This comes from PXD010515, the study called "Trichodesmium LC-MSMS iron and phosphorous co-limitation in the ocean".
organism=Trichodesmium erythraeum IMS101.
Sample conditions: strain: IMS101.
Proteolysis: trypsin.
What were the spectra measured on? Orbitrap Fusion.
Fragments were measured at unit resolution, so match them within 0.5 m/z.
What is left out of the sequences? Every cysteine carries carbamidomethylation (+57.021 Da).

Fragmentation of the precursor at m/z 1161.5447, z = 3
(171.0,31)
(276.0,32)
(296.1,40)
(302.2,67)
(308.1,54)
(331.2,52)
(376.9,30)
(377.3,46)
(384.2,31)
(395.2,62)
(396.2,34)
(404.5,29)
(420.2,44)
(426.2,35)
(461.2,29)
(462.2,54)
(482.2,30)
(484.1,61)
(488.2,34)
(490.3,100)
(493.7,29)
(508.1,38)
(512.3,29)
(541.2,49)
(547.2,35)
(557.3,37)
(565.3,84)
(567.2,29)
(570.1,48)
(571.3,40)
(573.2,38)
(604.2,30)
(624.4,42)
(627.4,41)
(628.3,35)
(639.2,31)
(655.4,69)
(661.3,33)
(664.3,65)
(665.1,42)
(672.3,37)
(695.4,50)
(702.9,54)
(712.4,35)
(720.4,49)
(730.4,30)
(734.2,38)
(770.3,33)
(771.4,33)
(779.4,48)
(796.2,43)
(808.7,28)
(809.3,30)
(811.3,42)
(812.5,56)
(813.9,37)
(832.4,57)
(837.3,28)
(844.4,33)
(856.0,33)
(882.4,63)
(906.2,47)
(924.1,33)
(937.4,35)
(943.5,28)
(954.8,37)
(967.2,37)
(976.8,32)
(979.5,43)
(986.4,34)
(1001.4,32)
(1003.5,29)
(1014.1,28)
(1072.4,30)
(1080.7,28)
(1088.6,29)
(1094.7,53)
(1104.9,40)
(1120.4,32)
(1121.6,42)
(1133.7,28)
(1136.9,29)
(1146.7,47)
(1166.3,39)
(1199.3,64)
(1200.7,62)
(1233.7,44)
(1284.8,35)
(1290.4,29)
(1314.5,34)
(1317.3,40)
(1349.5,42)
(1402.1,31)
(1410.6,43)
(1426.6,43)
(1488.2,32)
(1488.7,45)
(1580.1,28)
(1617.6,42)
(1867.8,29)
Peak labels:
  461.2 y(5)+
  655.4 y(7)+
  770.3 y(8)+
  1199.3 y(12)+
  1488.7 y(15)+
  1617.6 y(16)+
  1317.3 y(26)++
  1410.6 y(28)++
  1488.2 y(30)++
  171.0 b(2)+
  308.1 b(3)+
  395.2 b(4)+
  565.3 b(6)+
  664.3 b(7)+
  979.5 b(10)+
  943.5 b(28)+++
  832.4 b(9)-H2O+
  1133.7 b(23)-H2O++
  490.3 b(10)++ or b(5)-H2O+
Potential peptides: {"VAHSIGVSVEGELGCLGSLETGMGDKEDGHGAEGK": 0.98}
Mods: only the fixed ones; Calculated monoisotopic mass: 3481.6090 Da; Precursor mass error: +0.9 ppm; Bond coverage: 14 of 34; Neutral mass: 3481.612 Da; Order not shown by the fragments: V1-A2, S8-V9, G11-L19, T21-M23, G24-E27, G29-H30, G31-K35